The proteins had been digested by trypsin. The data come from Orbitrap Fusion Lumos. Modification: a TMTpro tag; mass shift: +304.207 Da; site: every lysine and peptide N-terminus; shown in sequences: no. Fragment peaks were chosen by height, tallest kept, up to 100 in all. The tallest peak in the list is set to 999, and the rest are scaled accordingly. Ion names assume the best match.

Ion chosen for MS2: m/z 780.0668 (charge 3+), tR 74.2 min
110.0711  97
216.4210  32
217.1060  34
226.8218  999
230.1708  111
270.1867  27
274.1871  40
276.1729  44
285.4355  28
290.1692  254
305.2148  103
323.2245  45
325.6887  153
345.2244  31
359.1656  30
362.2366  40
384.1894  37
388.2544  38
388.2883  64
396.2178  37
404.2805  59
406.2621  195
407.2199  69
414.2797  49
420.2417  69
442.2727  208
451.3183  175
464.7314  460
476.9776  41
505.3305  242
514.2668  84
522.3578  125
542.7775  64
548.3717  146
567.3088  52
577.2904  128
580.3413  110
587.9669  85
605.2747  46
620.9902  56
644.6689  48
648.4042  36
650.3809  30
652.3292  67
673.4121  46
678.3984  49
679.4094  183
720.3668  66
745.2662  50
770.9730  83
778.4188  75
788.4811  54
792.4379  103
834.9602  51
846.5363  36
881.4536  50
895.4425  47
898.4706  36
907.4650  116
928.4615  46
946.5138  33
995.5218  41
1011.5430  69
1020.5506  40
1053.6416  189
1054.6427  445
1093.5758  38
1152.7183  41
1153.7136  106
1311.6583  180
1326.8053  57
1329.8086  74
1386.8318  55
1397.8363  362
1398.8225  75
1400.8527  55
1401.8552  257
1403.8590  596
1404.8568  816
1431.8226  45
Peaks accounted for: y2 at 274.1871, y3 at 345.2244, y6 at 678.3984, y7 at 792.4379, y8 at 907.4650, y9 at 1020.5506, y12 at 1311.6583, b1 at 442.2727, b2++ at 290.1692, b3++ at 325.6887, b4++ at 407.2199, b5 at 928.4615, b5++ at 464.7314, b6++ at 514.2668, b7++ at 542.7775, b8-H2O++ at 577.2904, a1 at 414.2797, H immonium at 110.0711, whole tag at 305.2148
Potential peptides:
  HHAYDVGSFLDNYGIAVR (0.99)
Explained intensity: 24%
Cleavages seen: 13 of 17
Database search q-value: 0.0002
Measured neutral mass: 2337.179 Da